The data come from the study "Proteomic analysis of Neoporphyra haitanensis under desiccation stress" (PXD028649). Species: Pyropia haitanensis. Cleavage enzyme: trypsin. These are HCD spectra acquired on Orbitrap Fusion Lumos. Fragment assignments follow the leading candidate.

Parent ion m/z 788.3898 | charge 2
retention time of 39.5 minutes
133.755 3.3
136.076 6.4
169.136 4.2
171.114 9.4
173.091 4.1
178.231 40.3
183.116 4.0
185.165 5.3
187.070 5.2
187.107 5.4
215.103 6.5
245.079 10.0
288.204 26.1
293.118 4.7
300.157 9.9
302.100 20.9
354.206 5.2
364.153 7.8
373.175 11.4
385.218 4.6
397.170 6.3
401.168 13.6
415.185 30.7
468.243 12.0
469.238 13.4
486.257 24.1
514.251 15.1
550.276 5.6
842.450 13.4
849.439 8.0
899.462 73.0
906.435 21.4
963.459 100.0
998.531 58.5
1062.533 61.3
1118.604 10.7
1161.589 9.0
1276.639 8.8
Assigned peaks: 288.204 y2 | 550.276 y4 | 906.435 y8 | 963.459 y9 | 1062.533 y10 | 1161.589 y11 | 1276.639 y12 | 171.114 b2 | 300.157 b3 | 415.185 b4 | 514.251 b5 | 385.218 y3-H2O | 899.462 y9-CH4SO | 998.531 y10-CH4SO | 397.170 b4-H2O | 486.257 a5 | 187.107 int DV-CO | 215.103 int DV | 245.079 int ED | 302.100 int GED | 401.168 int GEDV
Interpretation: LGEDVVGGGLEM[Oxidation]DLR
Match probability: 0.99
Modifications: oxidation on M12 | Theoretical neutral mass: 1574.7610 Da | Matched intensity: 77% | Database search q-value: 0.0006 | Source protein: Uncharacterized protein (I4F81_005478, A0ACC3BZK3) | Position in protein: 364-378 | Neutral mass: 1574.765 Da | Cleavage: one end was not made by the enzyme | Order not fixed by the main ion series: L1-G2, G8-E11, M12-D13, L14-R15